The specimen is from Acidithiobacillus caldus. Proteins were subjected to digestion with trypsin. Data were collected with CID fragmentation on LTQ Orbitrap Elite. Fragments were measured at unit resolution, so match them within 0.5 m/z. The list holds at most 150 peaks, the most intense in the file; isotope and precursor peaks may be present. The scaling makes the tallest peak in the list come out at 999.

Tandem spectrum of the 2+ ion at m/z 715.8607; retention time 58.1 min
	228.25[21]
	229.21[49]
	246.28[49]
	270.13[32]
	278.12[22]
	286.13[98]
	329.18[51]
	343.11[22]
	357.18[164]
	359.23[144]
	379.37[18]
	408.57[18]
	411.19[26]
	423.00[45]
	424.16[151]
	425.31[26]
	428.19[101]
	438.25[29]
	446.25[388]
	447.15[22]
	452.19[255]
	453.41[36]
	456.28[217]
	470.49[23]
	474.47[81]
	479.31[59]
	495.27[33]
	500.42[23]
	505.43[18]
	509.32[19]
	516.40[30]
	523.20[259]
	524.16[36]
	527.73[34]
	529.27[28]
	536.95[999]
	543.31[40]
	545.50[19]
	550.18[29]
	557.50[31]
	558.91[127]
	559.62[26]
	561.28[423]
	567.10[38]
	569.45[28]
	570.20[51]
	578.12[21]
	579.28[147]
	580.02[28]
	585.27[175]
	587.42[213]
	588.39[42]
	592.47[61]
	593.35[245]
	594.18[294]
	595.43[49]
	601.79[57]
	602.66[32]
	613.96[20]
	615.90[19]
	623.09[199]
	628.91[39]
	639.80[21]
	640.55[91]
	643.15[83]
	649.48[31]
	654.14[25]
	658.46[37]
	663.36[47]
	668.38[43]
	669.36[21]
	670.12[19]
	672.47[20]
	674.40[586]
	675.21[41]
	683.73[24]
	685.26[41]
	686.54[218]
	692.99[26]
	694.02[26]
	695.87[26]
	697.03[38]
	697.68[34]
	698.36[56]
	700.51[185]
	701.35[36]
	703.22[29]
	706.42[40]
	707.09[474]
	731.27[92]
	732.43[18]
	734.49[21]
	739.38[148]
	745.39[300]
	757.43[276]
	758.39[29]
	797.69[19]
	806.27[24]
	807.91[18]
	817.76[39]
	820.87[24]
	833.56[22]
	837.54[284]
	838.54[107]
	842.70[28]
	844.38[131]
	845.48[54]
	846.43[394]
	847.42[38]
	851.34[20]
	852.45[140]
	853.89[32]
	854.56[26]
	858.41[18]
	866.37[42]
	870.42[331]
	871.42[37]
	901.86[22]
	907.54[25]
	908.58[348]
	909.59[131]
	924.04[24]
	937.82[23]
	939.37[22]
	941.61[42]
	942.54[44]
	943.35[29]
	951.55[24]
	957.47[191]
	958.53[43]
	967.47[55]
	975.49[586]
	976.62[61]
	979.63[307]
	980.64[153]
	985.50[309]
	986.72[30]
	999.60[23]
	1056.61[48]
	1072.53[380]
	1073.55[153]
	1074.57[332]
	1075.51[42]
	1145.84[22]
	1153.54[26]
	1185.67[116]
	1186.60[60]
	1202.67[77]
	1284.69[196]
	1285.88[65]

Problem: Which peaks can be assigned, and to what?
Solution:
- 229.21: b(2)
- 278.12: y(2)
- 286.13: b(3)
- 329.18: a(4)
- 357.18: b(4)
- 428.19: a(5) or y(4)-H2O
- 438.25: b(5)-H2O
- 446.25: y(4)
- 447.15: y(4) 13C
- 456.28: b(5)
- 543.31: y(5)-H2O
- 561.28: y(5)
- 585.27: b(6)
- 668.38: b(7)-H2O
- 669.36: b(7)-H2O 13C
- 674.40: y(6)
- 675.21: y(6) 13C
- 707.09: parent-H2O^2+
- 739.38: b(8)-H2O
- 745.39: y(7)
- 757.43: b(8)
- 758.39: b(8) 13C
- 846.43: y(8)
- 847.42: y(8) 13C
- 852.45: b(9)-H2O
- 870.42: b(9)
- 871.42: b(9) 13C
- 957.47: y(9)-H2O or a(10)
- 967.47: b(10)-H2O
- 975.49: y(9)
- 976.62: y(9) 13C
- 985.50: b(10)
- 1056.61: y(10)-H2O
- 1074.57: y(10)
- 1075.51: y(10) 13C
- 1153.54: b(12)
- 1185.67: y(12)-NH3
- 1186.60: y(12)-NH3 13C
- 1202.67: y(12)
- 1284.69: b(13)
- 1285.88: b(13) 13C

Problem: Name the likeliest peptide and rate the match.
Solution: DLGAVETALDPAMK - 90%